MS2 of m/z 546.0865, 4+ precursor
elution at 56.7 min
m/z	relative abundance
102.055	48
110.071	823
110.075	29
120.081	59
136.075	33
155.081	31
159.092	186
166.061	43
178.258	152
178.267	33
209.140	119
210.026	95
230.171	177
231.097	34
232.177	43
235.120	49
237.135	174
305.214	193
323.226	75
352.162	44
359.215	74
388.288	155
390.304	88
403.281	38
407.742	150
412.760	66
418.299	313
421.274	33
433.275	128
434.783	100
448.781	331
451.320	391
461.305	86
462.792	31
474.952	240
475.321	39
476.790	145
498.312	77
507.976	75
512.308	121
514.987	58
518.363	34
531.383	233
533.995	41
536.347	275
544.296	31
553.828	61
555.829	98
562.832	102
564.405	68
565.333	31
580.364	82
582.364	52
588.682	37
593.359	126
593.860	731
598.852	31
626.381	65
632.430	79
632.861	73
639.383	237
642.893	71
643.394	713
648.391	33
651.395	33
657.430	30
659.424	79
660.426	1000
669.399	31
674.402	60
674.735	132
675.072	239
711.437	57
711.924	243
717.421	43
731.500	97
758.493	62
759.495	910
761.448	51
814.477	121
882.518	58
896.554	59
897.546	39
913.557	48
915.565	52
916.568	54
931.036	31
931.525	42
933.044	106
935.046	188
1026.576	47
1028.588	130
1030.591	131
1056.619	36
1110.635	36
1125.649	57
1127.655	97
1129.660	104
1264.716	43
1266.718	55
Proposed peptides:
#1 [TMTpro]-ILEVHVDK[TMTpro]GMK[TMTpro] 0.99
Mods: a TMTpro tag on the N-terminus, a TMTpro tag on K8 and a TMTpro tag on K11
Calculated mass: 2180.3173 Da
Precursor mass error: -0.2 ppm
Explained intensity: 60%
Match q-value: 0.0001
Measured neutral mass: 2180.317 Da
Annotation:
  451.320 y1+
  582.364 y2+
  639.383 y3+
  536.347 y4++
  593.860 y5++
  643.394 y6++
  711.924 y7++
  474.952 y7+++
  507.976 y8+++
  882.518 y10++
  588.682 y10+++
  418.299 b1+
  531.383 b2+
  660.426 b3+
  759.495 b4+
  896.554 b5+
  448.781 b5++
  498.312 b6++
  555.829 b7++
  514.987 b8+++
  533.995 b9+++
  565.333 y2-NH3+
  390.304 a1+
  632.430 a3+
  731.500 a4+
  209.140 internal-VH-CO
  237.135 internal-VH
  352.162 internal-HVD
  102.055 E immonium
  110.071 H immonium
  305.214 tag ion

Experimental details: Sample from Mus musculus. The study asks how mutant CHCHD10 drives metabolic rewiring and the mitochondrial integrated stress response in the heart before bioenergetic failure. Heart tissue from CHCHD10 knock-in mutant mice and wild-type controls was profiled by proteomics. The sample: material: heart. enzyme=trypsin. Instrument: Orbitrap Fusion Lumos (fragmentation by HCD).